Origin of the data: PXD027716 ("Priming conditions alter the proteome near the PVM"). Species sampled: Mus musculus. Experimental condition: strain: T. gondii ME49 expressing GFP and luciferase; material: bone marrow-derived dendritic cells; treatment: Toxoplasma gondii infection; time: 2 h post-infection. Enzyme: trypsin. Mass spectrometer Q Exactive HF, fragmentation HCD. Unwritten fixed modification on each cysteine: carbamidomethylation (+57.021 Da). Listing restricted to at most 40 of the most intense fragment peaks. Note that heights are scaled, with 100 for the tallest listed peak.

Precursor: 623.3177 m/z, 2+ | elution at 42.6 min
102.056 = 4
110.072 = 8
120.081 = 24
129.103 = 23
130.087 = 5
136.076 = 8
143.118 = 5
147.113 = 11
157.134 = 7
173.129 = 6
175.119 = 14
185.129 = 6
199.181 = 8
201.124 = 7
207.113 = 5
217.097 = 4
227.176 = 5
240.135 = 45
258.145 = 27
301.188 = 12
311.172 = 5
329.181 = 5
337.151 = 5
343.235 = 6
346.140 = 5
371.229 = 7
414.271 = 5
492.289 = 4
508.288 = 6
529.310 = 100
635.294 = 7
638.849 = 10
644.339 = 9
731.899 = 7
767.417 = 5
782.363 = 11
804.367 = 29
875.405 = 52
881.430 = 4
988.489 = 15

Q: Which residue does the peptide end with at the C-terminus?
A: Arginine (R)

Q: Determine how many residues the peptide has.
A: Its length is 12 residues.

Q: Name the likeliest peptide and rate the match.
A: GSLLACDPGLSR, probability 99%

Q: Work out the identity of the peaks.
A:
m/z 157.134: int. LA-CO
m/z 173.129: int. SL-CO
m/z 175.119: y1
m/z 185.129: int. LA
m/z 199.181: int. LL-CO
m/z 201.124: int. SL
m/z 227.176: int. LL
m/z 240.135: b3-H2O
m/z 258.145: b3
m/z 343.235: a4
m/z 371.229: b4
m/z 529.310: y5
m/z 644.339: y6
m/z 804.367: y7
m/z 875.405: y8
m/z 988.489: y9

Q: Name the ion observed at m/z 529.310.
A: Peak m/z 529.310 -> y5: the last 5 residues (PGLSR), charge 1+.